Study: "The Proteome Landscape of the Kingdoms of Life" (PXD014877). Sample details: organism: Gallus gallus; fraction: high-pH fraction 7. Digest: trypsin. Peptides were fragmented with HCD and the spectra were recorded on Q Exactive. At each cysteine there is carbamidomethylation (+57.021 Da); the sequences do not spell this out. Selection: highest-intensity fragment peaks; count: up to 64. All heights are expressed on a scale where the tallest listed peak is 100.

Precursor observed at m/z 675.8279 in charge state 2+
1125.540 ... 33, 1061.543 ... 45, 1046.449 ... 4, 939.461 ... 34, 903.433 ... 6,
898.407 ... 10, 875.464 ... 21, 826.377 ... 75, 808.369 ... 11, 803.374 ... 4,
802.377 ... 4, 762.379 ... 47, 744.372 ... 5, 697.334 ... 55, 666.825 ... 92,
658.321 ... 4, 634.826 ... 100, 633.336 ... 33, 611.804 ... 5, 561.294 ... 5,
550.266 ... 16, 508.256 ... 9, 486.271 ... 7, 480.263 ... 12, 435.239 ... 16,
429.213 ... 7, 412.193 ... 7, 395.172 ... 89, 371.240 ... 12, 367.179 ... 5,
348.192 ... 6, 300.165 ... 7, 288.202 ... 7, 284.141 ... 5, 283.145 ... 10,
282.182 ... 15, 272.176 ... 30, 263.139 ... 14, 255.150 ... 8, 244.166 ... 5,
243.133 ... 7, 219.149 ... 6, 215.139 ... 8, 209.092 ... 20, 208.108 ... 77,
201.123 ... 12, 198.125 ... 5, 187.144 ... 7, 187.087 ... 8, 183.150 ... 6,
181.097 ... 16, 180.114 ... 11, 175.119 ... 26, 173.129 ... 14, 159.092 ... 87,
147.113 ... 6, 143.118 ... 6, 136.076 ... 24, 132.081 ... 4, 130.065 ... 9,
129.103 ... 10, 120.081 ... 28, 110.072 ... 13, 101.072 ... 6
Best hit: QPWLEFDM[Oxidation]LR
Probability: 99%
PTMs: oxidation on M8
Calculated mass: 1349.6438 Da
Error: -1.9 ppm
Protein match: Large ribosomal subunit protein bL19m (MRPL19, A0A8V0XZI9)
Residues the ladder does not order: none
Annotated peaks: a1 (101.07); imm F (120.08); imm W (159.09); y1 (175.12); a2 (198.13); b2-H2O (208.11); b2-NH3 (209.09); internal LE-CO (215.14); internal LE (243.13); internal PW (284.14); y2 (288.20); y3-CH4SO (371.24); b3-NH3 (395.17); internal WLE (429.21); y3 (435.24); y4-CH4SO (486.27); b4-NH3 (508.26); y4 (550.27); y9^2 (611.80); y5-CH4SO (633.34); precursor-H2O^2 (666.83); y5 (697.33); y6-CH4SO (762.38); y6-H2O (808.37); y6 (826.38); y7-CH4SO (875.46); b7-H2O (898.41); y7 (939.46); y8-CH4SO (1061.54); y8 (1125.54)